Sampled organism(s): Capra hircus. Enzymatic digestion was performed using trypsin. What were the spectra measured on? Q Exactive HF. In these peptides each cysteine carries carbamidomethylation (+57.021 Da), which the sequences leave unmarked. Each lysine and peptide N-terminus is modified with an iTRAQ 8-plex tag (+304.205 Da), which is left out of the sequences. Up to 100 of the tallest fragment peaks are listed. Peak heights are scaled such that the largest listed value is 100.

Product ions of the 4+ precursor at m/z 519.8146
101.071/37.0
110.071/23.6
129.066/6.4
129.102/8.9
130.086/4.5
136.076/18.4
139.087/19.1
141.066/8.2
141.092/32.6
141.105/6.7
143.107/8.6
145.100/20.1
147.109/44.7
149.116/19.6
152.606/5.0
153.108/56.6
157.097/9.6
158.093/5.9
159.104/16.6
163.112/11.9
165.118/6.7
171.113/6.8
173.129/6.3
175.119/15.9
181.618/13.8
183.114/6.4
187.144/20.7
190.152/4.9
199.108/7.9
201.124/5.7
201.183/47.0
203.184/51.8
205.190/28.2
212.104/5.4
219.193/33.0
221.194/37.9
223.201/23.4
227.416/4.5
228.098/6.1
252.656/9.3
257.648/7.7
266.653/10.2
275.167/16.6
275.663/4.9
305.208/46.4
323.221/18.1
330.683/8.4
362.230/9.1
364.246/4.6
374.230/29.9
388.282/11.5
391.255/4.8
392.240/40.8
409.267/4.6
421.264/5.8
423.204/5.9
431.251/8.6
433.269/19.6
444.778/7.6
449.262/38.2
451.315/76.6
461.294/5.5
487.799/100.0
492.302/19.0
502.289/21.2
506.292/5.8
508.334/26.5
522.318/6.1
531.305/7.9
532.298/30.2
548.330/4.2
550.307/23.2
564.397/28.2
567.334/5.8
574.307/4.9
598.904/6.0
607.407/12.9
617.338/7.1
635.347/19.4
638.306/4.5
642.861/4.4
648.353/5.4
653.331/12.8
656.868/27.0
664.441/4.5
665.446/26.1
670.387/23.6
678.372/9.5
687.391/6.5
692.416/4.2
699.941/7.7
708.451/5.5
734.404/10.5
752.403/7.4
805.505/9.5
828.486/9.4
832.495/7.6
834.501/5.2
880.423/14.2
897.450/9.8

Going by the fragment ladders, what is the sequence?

With m/z 519.8146 and charge 4+, the precursor has a neutral mass of 2075.229 Da.

Reading the y ions from the C-terminus, with water plus a proton (19.018) as the start:
y1 451.315: +432.297 = K(+304.21)
y2 564.397: +113.082 = L/I
y3 665.446: +101.049 = T
Whole peptide (MH+) minus the last y ion: 1410.79 = a gap, not read here

b-ion ladder, read starting at the N-terminus, from a single proton (1.007):
b1 392.240: +391.233 = S with the terminal +304.21
b2 449.262: +57.022 = G
b3 550.307: +101.045 = T
b4 678.372: +128.065 = Q
b6 880.423: +202.051 = a gap consistent with D + S

Between the cleavages of b 880.423 and y 665.446, by the precursor mass: 531.37 = a gap consistent with K(+304.21) + V

Partial sequence: SGTQ{202.051}{531.37}TLK. Any L could be I.

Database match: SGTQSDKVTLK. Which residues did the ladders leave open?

202.051 Da is SD, whose residues add up to 202.059.
531.37 Da is K[+304.2054]V, whose residues add up to 531.369.
Calculated mass 2075.235 Da; observed 2075.229 Da.

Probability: 99%
Identified fragments:
| m/z | ion |
|---|---|
| 451.32 | y1 |
| 305.21 | cleaved tag |
| 392.24 | b1 |
| 449.26 | b2 |
| 101.07 | imm. Q |
| 532.30 | b3-H2O |
| 564.40 | y2 |
| 656.87 | b7 2+ |
| 665.45 | y3 |
| 550.31 | b3 |
| 880.42 | b6 |
| 678.37 | b4 |
| 431.25 | b2-H2O |
| 699.94 | y7 2+ |
| 522.32 | a3 |
| 598.90 | y5 2+ |
| 421.26 | a2 |
| 648.35 | b7-NH3 2+ |
| 364.25 | a1 |